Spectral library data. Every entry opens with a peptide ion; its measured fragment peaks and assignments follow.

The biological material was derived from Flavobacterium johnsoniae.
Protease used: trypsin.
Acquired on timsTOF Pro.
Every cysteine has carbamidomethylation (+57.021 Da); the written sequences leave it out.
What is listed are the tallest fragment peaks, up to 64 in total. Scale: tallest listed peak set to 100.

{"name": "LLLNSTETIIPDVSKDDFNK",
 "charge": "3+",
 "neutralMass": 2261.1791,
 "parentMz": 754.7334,
 "m_z": [199.181, 227.171, 261.154, 302.116, 340.258, 454.299, 475.183, 499.166, 507.268, 511.288, 523.307, 542.341, 600.235, 649.639, 665.346, 678.325, 684.330, 684.997, 692.298, 696.867, 706.346, 719.359, 744.375, 746.399, 804.355, 810.899, 811.412, 855.444, 861.433, 870.917, 872.464, 879.452, 907.447, 952.428, 965.441, 967.550, 985.537, 995.519, 1003.963, 1009.517, 1009.989, 1011.452, 1018.511, 1020.518, 1024.489, 1067.557, 1083.454, 1147.507, 1164.552, 1272.656, 1278.639, 1333.300, 1703.846, 1809.884, 1886.906, 1905.893, 1921.607, 1922.935, 2018.018, 2036.014, 2148.091, 2227.079, 2245.191, 2263.165],
 "rel": [3, 2, 2, 2, 2, 5, 2, 2, 2, 2, 2, 2, 2, 2, 3, 2, 2, 2, 2, 3, 2, 2, 2, 4, 1, 2, 5, 3, 9, 2, 2, 2, 2, 3, 2, 2, 2, 2, 2, 2, 8, 2, 7, 2, 3, 2, 2, 5, 40, 2, 3, 3, 2, 23, 5, 6, 2, 56, 6, 100, 7, 5, 22, 33],
 "label": ["a2", "b2", "y2", "", "b3", "b4", "", "", "", "", "", "", "", "", "", "", "", "", "", "", "", "", "", "y13^2+", "", "y14^2+", "", "b8-NH3", "y15^2+", "", "b8", "", "", "", "", "b9-H2O", "b9", "", "", "y18-H2O^2+", "y18-NH3^2+", "", "y18^2+", "", "", "", "", "y10-NH3", "y10", "", "", "", "y15-H2O", "", "", "y17-NH3", "", "y17", "y18-H2O", "y18", "", "", "", ""]}
Reliability: 0.99

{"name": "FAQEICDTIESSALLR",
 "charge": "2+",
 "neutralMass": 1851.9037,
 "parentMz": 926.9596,
 "m_z": [261.154, 347.172, 357.167, 371.184, 401.284, 430.248, 448.217, 472.324, 476.214, 477.207, 484.274, 521.272, 559.353, 561.313, 572.274, 589.301, 619.257, 630.318, 646.389, 708.891, 726.367, 728.327, 731.318, 741.255, 749.324, 773.368, 775.433, 783.392, 809.412, 842.448, 853.422, 854.935, 861.426, 864.333, 871.478, 888.520, 930.794, 931.999, 933.440, 989.564, 999.521, 1059.534, 1060.494, 1079.491, 1089.548, 1104.602, 1112.605, 1115.600, 1208.531, 1246.601, 1264.630, 1266.626, 1325.707, 1370.438, 1377.689, 1507.761, 1555.825, 1616.813, 1634.804, 1636.814, 1817.865, 1835.907, 1852.927, 1855.917],
 "rel": [2, 5, 1, 2, 2, 1, 3, 3, 27, 3, 1, 1, 4, 5, 2, 18, 1, 2, 6, 2, 1, 1, 4, 2, 3, 3, 23, 2, 2, 1, 5, 1, 4, 3, 1, 4, 2, 1, 2, 7, 1, 1, 5, 4, 2, 10, 3, 2, 3, 3, 18, 3, 2, 1, 3, 2, 1, 6, 17, 12, 3, 25, 100, 10],
 "label": ["", "b3", "", "", "y3", "", "a4", "y4", "b4", "", "", "", "y5", "", "b5-NH3", "b5", "", "", "y6", "", "", "", "b6-H2O", "", "b6", "", "y7", "", "", "", "y15^2+", "", "", "", "y8-NH3", "y8", "", "", "", "y9", "", "", "b9-H2O", "", "", "y10", "", "", "", "y11-H2O", "y11", "", "", "", "y12", "", "", "y14-H2O", "y14", "", "", "", "", ""]}
Reliability: 0.99

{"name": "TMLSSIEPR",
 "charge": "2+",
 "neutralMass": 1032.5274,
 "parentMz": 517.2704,
 "m_z": [233.096, 235.108, 255.149, 259.164, 272.171, 275.105, 286.128, 316.164, 339.122, 346.181, 351.117, 383.203, 385.142, 387.191, 398.208, 404.184, 412.689, 428.706, 432.242, 436.190, 442.260, 448.144, 457.277, 469.154, 469.260, 473.189, 477.733, 486.595, 493.768, 495.109, 510.601, 514.300, 519.291, 529.927, 532.282, 539.245, 593.257, 601.330, 604.281, 614.381, 632.379, 640.316, 665.374, 682.364, 688.364, 746.385, 755.352, 771.270, 786.466, 795.386, 801.452, 803.428, 804.426, 838.358, 850.432, 919.440, 923.454, 925.456, 931.487, 991.488, 997.450, 1032.546, 1177.660, 1775.860],
 "rel": [3, 3, 5, 3, 11, 3, 3, 6, 5, 3, 3, 3, 3, 4, 7, 4, 3, 3, 10, 5, 8, 3, 3, 3, 5, 4, 3, 3, 3, 4, 3, 4, 25, 4, 4, 3, 3, 25, 3, 4, 20, 6, 4, 3, 100, 5, 4, 7, 3, 4, 84, 4, 30, 3, 5, 6, 4, 6, 6, 5, 4, 12, 5, 7],
 "label": ["b2", "", "y2-NH3", "", "y2", "", "", "", "", "b3", "", "y3-H2O", "", "", "", "", "", "", "", "", "", "", "", "", "", "", "", "", "", "", "", "y4", "", "", "", "", "", "y5", "", "", "", "", "", "", "y6", "", "", "", "", "", "y7", "", "", "", "", "", "", "", "", "", "", "", "", ""]}
Reliability: 0.99

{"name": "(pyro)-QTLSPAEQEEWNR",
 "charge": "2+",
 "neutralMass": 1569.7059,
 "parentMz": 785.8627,
 "m_z": [283.108, 298.140, 301.113, 368.192, 372.176, 385.197, 395.195, 396.187, 413.206, 414.200, 475.244, 482.248, 498.229, 509.210, 516.316, 525.230, 526.208, 543.242, 553.286, 556.272, 572.282, 579.247, 580.263, 581.290, 596.266, 597.258, 599.239, 604.281, 614.276, 650.298, 667.308, 668.291, 685.317, 733.327, 759.434, 781.726, 798.396, 852.413, 861.389, 864.437, 887.492, 972.997, 974.497, 990.429, 1061.458, 1143.664, 1158.517, 1173.539, 1228.524, 1245.563, 1258.663, 1337.597, 1418.704, 1489.746, 1560.780, 1673.859, 1744.908, 1797.875, 1815.936, 1926.971, 1944.986, 2058.064, 2172.145, 2240.094],
 "rel": [10, 3, 12, 11, 2, 7, 4, 9, 9, 5, 5, 2, 4, 3, 3, 8, 5, 10, 3, 2, 6, 2, 14, 2, 9, 3, 2, 8, 7, 3, 8, 2, 7, 11, 10, 3, 4, 3, 17, 2, 4, 11, 6, 7, 5, 2, 89, 3, 5, 20, 3, 4, 18, 20, 54, 33, 46, 3, 83, 10, 100, 17, 3, 3],
 "label": ["", "internal PAE", "", "", "", "", "b4-H2O", "", "b4", "", "y3", "", "", "", "", "", "", "", "", "", "", "", "", "b6", "", "", "", "y4", "y10-H2O^2+", "", "", "", "", "y5", "", "", "", "", "y6", "", "", "", "", "y7", "y8", "", "y9", "", "y10-NH3", "y10", "", "", "", "", "", "", "", "", "", "", "", "", "", ""]}
Reliability: 0.99